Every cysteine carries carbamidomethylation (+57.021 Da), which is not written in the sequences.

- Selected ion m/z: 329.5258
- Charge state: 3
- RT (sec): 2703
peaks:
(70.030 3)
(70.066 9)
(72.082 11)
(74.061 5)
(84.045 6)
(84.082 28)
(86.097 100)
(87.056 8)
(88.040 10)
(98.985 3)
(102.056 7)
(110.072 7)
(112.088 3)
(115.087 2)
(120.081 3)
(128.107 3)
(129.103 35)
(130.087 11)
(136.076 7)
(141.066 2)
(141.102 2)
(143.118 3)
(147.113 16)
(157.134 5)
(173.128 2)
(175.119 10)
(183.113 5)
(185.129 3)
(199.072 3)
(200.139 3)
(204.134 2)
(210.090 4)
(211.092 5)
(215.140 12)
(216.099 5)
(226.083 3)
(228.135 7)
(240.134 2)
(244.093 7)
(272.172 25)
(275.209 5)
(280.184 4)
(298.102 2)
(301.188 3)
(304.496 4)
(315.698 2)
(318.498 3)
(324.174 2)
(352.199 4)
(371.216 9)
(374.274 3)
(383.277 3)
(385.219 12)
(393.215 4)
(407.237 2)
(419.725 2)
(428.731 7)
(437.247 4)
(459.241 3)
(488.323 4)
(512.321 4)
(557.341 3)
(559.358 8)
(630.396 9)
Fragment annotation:
  147.113 y1
  74.061 y1^2
  275.209 y2
  374.274 y3
  488.323 y4
  559.358 y5
  280.184 y5^2
  630.396 y6
  315.698 y6^2
  437.247 y8^2
  228.135 b2
  129.103 y1-18
  130.087 y1-17
  371.216 y7-18^2
  428.731 y8-17^2
  200.139 a2
  216.099 internal NE-28
  226.083 internal NE-18
  244.093 internal NE
  72.082 Imm-V
  84.045 Imm-E-18
  84.082 Imm-K-17
  86.097 Imm-L/I
  87.056 Imm-N
  102.056 Imm-E
Top candidate: LNEAANVKK
Conf.: 0.99
Modifications: none
Precursor error: -0.1 ppm
Neutral mass: 985.556 Da

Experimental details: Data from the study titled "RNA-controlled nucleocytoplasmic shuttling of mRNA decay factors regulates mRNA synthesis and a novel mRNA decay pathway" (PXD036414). The sample under study is from Saccharomyces cerevisiae. Recorded for this sample: treatment: anti-FLAG pull-down (bait Xrn1-FLAG); extract: SDS-PAGE in-gel tryptic digest. The peptides come from proteins digested with trypsin. Fragmentation by HCD; spectra measured on Q Exactive.